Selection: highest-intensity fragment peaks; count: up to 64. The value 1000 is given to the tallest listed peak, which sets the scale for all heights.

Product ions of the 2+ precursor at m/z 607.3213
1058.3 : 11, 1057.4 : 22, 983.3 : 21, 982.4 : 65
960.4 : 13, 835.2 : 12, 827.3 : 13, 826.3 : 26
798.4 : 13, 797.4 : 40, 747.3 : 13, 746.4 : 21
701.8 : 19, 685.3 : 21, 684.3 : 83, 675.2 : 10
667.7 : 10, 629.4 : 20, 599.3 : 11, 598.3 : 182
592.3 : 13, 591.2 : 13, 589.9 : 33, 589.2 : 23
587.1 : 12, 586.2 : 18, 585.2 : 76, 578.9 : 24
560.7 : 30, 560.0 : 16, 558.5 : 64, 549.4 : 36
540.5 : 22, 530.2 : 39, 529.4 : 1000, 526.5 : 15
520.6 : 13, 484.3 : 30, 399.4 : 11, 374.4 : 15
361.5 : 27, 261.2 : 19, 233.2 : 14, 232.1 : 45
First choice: GVPYIVTHDGR [99%]
PTMs: none
Mass error: +2.4 ppm
Share of listed intensity explained: 75%
Bond coverage: 7 of 10
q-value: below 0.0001
Fragment ions: y(9)^2 = 529.4 | precursor-H2O^2 = 598.3 | y(6) = 684.3 | y(5) = 585.2 | b(9) = 982.4 | y(2) = 232.1 | y(7) = 797.4 | b(5) = 530.2 | y(4) = 484.3 | y(10)^2 = 578.9 | b(9) iso1 = 983.3 | y(6) iso1 = 685.3 | b(6) = 629.4 | y(5) iso1 = 586.2 | y(7) iso1 = 798.4

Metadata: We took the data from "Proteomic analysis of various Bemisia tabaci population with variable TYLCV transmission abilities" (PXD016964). The origin of the sample is Bemisia tabaci. Sample details: material: whole adult insects; medium: cotton seedlings. Peptides were generated by digestion with trypsin. For these measurements the instrument was LTQ Orbitrap Velos. Fragments were measured at unit resolution, so match them within 0.5 m/z.